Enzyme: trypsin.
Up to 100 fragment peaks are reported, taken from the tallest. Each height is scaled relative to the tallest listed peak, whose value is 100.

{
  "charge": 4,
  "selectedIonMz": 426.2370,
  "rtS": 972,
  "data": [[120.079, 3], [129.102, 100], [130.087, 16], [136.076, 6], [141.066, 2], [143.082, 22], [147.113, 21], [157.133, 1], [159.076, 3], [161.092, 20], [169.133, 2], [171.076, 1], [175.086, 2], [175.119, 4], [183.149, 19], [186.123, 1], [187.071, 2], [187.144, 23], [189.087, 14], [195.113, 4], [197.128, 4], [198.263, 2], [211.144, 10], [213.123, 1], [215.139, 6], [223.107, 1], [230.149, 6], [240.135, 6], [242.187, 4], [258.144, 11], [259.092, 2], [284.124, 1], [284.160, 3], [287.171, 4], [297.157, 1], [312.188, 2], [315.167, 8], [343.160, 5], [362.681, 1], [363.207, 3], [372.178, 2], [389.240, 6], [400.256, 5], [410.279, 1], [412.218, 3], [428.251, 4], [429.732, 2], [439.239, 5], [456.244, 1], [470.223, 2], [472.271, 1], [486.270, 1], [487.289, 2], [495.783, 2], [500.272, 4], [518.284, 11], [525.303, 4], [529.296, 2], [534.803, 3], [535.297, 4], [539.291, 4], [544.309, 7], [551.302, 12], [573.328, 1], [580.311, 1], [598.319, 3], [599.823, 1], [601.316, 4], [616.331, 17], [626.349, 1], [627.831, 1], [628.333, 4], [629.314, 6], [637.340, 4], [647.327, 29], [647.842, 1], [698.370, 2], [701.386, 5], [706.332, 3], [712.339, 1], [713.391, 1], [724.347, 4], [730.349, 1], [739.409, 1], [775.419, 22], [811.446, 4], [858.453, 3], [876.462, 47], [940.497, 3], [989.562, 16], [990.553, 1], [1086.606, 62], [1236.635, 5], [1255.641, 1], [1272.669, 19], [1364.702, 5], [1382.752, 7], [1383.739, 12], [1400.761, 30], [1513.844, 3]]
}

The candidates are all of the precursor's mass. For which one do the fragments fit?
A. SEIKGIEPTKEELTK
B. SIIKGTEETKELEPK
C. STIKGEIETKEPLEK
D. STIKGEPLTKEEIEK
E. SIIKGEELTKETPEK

STIKGEPLTKEEIEK, choice D.

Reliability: near certain
Assigned peaks: y1-H2O (129.10), y9 (1086.61), y7 (876.46), y12 (1400.76), y5 (647.33), internal TI-CO (187.14), y6 (775.42), y1 (147.11), a2 (161.09), y11 (1272.67), internal PL-CO (183.15), b6 (616.33), y1-NH3 (130.09), y8 (989.56), b2 (189.09), y12-NH3 (1383.74), y4 (518.28), y2-H2O (258.14), internal PL (211.14), internal KGE (315.17), y12-H2O (1382.75), internal TK (230.15), y3 (389.24), y5-H2O (629.31), internal TI (215.14), internal TIKG (400.26), internal IK (242.19), y4-H2O (500.27), y11-NH3²⁺ (628.33), y9-NH3²⁺ (535.30), internal IKGE (428.25), internal TI-H2O (197.13), internal GE-CO (159.08), y13 (1513.84), y7-H2O (858.45), y9-H2O²⁺ (534.80), b6-H2O (598.32), b3-H2O (284.16), internal KGEP (412.22), b5 (487.29), internal EE (259.09), internal EEI (372.18), internal PLTKEE (698.37), y7-H2O²⁺ (429.73), internal GE (187.07), b2-H2O (171.08), internal GEP (284.12), y11-H2O²⁺ (627.83), internal KGE-H2O (297.16), y11-NH3 (1255.64), y8-H2O²⁺ (486.27), internal KG (186.12), b7 (713.39)